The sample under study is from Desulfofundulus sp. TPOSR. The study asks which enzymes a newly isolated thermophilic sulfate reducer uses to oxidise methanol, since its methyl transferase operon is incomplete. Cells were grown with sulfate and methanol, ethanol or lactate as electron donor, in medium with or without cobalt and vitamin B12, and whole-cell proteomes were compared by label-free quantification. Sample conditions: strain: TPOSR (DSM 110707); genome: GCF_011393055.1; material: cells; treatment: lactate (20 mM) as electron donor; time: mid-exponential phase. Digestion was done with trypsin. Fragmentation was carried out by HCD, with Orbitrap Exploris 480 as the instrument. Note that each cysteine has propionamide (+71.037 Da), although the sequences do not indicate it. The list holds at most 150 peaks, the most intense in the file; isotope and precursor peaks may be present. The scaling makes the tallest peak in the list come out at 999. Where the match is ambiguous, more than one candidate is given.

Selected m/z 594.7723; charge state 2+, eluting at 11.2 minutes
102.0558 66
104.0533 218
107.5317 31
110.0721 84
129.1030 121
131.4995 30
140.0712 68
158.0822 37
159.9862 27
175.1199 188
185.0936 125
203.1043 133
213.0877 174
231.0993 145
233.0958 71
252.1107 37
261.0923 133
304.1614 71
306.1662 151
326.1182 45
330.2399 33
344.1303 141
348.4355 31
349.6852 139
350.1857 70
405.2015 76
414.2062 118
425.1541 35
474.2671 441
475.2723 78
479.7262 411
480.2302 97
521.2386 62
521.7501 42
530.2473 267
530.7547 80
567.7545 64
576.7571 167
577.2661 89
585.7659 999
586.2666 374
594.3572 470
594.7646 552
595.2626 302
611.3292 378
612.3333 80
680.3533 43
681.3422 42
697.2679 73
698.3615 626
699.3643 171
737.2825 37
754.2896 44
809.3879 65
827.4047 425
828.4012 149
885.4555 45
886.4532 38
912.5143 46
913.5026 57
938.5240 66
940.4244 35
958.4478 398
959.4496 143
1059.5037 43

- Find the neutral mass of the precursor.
  1187.530 Da, i.e. (m/z − 1.00728) × 2.

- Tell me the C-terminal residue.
  R, arginine.

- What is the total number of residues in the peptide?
  10 residues in total.

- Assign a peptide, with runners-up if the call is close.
  ETMESHGIER - 0.99

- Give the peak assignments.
  102.0558 a1; 104.0533 M immonium; 110.0721 H immonium; 175.1199 y1; 203.1043 a2; 213.0877 b2-H2O; 231.0993 b2; 233.0958 internal-TM; 261.0923 internal-ME; 304.1614 y2; 306.1662 y5++; 344.1303 b3-H2O; 349.6852 y6++; 350.1857 y6++ isotope; 405.2015 y7-H2O++; 414.2062 y7++; 474.2671 y4; 475.2723 y4 isotope; 479.7262 y8++; 480.2302 y8++ isotope; 521.2386 y9-H2O++; 530.2473 y9++; 585.7659 precursor-H2O++; 586.2666 precursor-H2O++ isotope; 611.3292 y5; 612.3333 y5 isotope; 680.3533 y6-H2O; 681.3422 y6-NH3; 697.2679 b6-H2O; 698.3615 y6; 699.3643 y6 isotope; 754.2896 b7-H2O; 809.3879 y7-H2O; 827.4047 y7; 828.4012 y7 isotope; 940.4244 y8-H2O; 958.4478 y8; 959.4496 y8 isotope; 1059.5037 y9